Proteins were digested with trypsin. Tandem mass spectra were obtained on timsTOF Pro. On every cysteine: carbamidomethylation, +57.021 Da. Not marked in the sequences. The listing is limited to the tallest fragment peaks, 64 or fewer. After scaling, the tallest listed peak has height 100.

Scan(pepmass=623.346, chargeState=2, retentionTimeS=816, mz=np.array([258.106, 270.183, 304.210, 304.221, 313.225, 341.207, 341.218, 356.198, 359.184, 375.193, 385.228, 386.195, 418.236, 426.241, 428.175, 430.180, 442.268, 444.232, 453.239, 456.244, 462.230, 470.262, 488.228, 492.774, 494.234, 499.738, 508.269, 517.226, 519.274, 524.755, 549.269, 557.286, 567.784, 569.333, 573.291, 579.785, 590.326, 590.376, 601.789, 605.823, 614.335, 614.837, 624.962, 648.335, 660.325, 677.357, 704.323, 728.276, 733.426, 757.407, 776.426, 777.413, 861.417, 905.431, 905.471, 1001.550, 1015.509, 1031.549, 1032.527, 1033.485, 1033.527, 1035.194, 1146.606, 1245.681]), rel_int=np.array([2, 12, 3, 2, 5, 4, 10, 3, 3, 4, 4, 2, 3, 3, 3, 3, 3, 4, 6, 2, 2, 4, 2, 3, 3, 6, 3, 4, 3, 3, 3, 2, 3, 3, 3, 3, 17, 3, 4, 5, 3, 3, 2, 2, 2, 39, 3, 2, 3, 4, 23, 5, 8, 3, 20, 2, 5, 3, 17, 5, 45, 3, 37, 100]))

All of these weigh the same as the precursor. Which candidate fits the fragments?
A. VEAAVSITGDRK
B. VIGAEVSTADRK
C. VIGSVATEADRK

B, sequence VIGAEVSTADRK.

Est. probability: 99%
Ions assigned: 1245.681 [precursor] | 1033.527 [y10] | 677.357 [y6] | 1146.606 [y11] | 776.426 [y7] | 905.471 [y8] | 590.326 [y5] | 270.183 [b3] | 341.218 [b4] | 453.239 [y8(2+)] | 313.225 [a4] | 1015.509 [y10-H2O] | 757.407 [b8] | 444.232 [y8-H2O(2+)] | 470.262 [b5] | 569.333 [b6] | 573.291 [y5-NH3] | 442.268 [a5] | 508.269 [y10-H2O(2+)] | 418.236 [y3] | 614.335 [precursor-H2O(2+)] | 614.837 [precursor-NH3(2+)] | 660.325 [y6-NH3]